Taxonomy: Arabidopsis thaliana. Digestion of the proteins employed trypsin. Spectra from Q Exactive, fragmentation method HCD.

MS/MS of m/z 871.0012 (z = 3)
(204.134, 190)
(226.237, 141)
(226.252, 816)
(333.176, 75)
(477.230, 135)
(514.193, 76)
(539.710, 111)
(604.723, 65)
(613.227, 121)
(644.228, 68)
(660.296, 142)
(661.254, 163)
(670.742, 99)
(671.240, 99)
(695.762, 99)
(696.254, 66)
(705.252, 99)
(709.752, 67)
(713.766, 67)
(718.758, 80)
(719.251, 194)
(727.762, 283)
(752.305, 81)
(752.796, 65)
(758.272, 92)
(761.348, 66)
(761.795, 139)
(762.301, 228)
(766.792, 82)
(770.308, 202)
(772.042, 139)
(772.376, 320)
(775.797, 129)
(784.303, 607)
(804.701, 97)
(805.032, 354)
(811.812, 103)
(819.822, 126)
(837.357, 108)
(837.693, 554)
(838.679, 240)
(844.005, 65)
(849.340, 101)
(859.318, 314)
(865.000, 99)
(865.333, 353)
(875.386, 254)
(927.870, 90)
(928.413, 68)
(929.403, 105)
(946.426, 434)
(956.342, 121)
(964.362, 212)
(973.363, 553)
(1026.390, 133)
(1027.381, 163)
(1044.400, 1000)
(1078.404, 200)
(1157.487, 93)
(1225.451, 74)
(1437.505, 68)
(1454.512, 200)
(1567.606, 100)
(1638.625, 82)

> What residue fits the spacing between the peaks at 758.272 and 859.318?
The peaks are 101.046 apart, matching threonine (T) with residue mass 101.048.

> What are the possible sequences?
- MDREETSDNM[Oxidation]DNIANTNS[Phospho]GSEGK, 90%
- MDREETSDNM[Oxidation]DNIANTNSGS[Phospho]EGK, 5%

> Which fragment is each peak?
204.134 y2; 333.176 y3; 477.230 y5; 644.228 y6; 758.272 y7; 859.318 y8; 973.363 y9; 1044.400 y10; 1157.487 y11; 661.254 b5; 762.301 b6; 849.340 b7; 964.362 b8; 1078.404 b9; 539.710 b9^2+; 1225.451 b10; 613.227 b10^2+; 670.742 b11^2+; 1454.512 b12; 727.762 b12^2+; 1567.606 b13; 784.303 b13^2+; 1638.625 b14; 819.822 b14^2+; 660.296 y7-H3PO4; 761.348 y8-H3PO4; 875.386 y9-H3PO4; 956.342 y9-NH3; 946.426 y10-H3PO4; 1026.390 y10-H2O; 1027.381 y10-NH3; 514.193 y10-NH3^2+; 718.758 b12-H2O^2+; 719.251 b12-NH3^2+; 775.797 b13-NH3^2+; 865.000 prec-H2O^3+; 865.333 prec-NH3^3+; 671.240 b11^2+ iso1

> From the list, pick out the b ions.
b5, b6, b7, b8, b9, b10, b11, b12, b13 and b14.

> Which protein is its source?
AT-hook motif nuclear-localized protein 26 (AHL26, Q9SZ70), residues 74 to 96; the same sequence is also encoded elsewhere (other genes: 1).

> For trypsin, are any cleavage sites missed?
1, located after R3.

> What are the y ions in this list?
y2, y3, y5, y6, y7, y8, y9, y10 and y11.